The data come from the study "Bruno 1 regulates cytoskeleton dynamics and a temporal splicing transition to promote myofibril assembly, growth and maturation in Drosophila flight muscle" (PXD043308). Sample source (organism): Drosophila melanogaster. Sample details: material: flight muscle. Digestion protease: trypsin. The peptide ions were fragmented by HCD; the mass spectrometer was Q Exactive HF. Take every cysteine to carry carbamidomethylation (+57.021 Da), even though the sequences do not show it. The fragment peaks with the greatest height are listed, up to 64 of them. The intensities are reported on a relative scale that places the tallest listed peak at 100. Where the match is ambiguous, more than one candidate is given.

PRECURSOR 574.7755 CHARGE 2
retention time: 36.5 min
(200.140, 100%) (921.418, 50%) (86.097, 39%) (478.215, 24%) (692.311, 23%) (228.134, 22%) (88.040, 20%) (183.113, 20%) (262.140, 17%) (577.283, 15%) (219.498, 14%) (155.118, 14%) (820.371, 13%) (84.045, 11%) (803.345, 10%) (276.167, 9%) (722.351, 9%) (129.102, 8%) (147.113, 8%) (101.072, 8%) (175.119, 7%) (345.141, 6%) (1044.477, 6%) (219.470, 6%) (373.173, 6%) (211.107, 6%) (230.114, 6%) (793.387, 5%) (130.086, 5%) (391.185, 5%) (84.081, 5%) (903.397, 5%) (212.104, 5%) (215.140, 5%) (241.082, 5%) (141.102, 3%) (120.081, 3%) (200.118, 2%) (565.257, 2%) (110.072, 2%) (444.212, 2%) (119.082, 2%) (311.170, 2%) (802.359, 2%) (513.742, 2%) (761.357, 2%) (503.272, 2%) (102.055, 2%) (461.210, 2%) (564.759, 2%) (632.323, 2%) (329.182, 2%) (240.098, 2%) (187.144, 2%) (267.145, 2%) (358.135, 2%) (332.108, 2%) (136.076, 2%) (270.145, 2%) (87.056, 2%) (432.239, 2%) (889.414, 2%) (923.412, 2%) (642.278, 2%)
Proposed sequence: NLTQDVSEDK (0.99)
Mods: none; Formula: C46H77N13O21; Calculated mass: 1147.5357 Da; Precursor error: +0.7 ppm; Neutral mass: 1147.536 Da; Order not fixed by the main ion series: N1-L2
Fragment assignments:
E-H2O immonium 84.045
K-NH3 immonium 84.081
L/I immonium 86.097
a1+ 87.056
D immonium 88.040
Q immonium 101.072
E immonium 102.055
y1-H2O+ 129.102
y1-NH3+ 130.086
y1+ 147.113
int LT-CO 187.144
a2+ 200.140
b2-NH3+ 211.107
int TQ-H2O 212.104
int LT 215.140
b2+ 228.134
int TQ 230.114
y2+ 262.140
b3-H2O+ 311.170
b3+ 329.182
int SED 332.108
int TQD 345.141
y3-H2O+ 373.173
y3+ 391.185
int TQDV 444.212
y8++ 461.210
y4+ 478.215
y5+ 577.283
y6+ 692.311
y7-H2O+ 802.359
y7-NH3+ 803.345
y7+ 820.371
y8+ 921.418